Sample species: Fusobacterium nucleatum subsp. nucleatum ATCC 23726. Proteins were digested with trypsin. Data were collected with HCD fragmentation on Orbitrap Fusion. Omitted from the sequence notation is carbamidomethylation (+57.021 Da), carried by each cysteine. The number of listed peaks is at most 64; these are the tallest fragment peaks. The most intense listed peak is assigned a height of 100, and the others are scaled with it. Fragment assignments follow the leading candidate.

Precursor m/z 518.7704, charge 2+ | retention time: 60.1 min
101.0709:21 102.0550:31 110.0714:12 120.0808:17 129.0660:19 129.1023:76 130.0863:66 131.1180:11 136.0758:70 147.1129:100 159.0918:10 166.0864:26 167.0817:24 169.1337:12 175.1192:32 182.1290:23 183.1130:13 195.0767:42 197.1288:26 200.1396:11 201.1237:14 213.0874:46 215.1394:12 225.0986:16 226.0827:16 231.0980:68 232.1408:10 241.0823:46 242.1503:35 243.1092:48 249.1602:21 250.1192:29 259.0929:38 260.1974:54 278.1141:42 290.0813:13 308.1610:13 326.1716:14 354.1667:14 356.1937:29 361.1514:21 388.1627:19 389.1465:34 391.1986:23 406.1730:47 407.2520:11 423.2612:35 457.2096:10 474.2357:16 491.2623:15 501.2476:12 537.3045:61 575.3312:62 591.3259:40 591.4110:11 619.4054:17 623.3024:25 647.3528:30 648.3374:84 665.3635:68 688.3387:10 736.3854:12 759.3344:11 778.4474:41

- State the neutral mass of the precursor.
  First m/z − 1.00728, then × 2: 1035.526 Da.

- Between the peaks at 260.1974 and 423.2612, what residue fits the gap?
  The spacing of 163.0638 matches tyrosine (Y), whose residue mass is 163.0633.

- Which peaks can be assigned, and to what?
  101.0709 -> imm(Q) | 102.0550 -> a1+ | 129.1023 -> y1-H2O+ | 130.0863 -> y1-NH3+ | 136.0758 -> imm(Y) | 147.1129 -> y1+ | 231.0980 -> a2+ | 241.0823 -> b2-H2O+ | 242.1503 -> int IQ | 243.1092 -> int QN | 250.1192 -> int NY-CO | 259.0929 -> b2+ | 260.1974 -> y2+ | 278.1141 -> int NY | 354.1667 -> b3-H2O+ | 356.1937 -> int IQN | 391.1986 -> int NYI | 406.1730 -> int QNY | 423.2612 -> y3+ | 537.3045 -> y4+ | 648.3374 -> y5-NH3+ | 665.3635 -> y5+ | 759.3344 -> b6-H2O+ | 778.4474 -> y6+

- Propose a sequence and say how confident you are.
  EEIQNYIK [high, 99%]

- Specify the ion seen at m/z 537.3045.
  The ion y4+ accounts for m/z 537.3045: the last 4 residues (NYIK), charge 1+.

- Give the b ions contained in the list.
  b2.

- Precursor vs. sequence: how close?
  A theoretical m/z of 518.7691 puts the error at +2.5 ppm.